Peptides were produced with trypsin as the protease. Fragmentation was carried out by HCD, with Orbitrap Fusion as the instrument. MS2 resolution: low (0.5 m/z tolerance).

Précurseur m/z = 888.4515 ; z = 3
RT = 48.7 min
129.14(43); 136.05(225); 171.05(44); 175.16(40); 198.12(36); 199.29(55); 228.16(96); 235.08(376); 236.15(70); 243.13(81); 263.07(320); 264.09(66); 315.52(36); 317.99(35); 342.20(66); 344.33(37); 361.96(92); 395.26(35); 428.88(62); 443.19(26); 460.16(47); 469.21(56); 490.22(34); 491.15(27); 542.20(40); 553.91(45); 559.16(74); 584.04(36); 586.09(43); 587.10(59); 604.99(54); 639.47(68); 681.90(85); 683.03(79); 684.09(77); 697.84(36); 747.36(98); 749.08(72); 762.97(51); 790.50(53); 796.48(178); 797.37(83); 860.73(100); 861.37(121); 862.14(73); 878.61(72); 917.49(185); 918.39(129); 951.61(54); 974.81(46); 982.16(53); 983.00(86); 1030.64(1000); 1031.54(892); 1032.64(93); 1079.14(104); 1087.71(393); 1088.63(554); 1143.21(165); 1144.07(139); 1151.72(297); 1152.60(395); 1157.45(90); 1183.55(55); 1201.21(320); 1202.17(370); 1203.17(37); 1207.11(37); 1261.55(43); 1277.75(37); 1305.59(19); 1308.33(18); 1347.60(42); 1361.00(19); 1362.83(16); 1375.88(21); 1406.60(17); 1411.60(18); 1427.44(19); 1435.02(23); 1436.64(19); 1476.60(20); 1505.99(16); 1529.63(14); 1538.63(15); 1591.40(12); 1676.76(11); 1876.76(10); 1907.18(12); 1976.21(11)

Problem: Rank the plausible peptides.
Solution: YVVQNPELEVQSPYTQQETVRR
Match probability: 0.99

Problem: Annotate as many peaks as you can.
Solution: 136.05: immonium Y | 175.16: y_1 | 235.08: a_2 | 263.07: b_2 | 344.33: b_3-H2O | 361.96: b_3 | 490.22: b_4 | 639.47: y_10²⁺ | 747.36: y_12²⁺ | 796.48: y_13²⁺ | 861.37: y_14²⁺ | 917.49: y_15²⁺ | 982.16: y_16²⁺ | 1030.64: y_17²⁺ | 1087.71: y_18²⁺ | 1151.72: y_19²⁺ | 1201.21: y_20²⁺ | 1277.75: y_10

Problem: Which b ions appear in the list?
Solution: b2, b3 and b4.

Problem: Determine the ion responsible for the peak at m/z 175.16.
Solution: The signal at m/z 175.16 is annotated y_1: the last residue (R), charge 1+.

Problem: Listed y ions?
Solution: y1, y10, y12, y13, y14, y15, y16, y17, y18, y19 and y20.

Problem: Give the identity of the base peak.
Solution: mz=1030.64; ion=y_17²⁺; description=the last 17 residues (PELEVQSPYTQQETVRR), charge 2+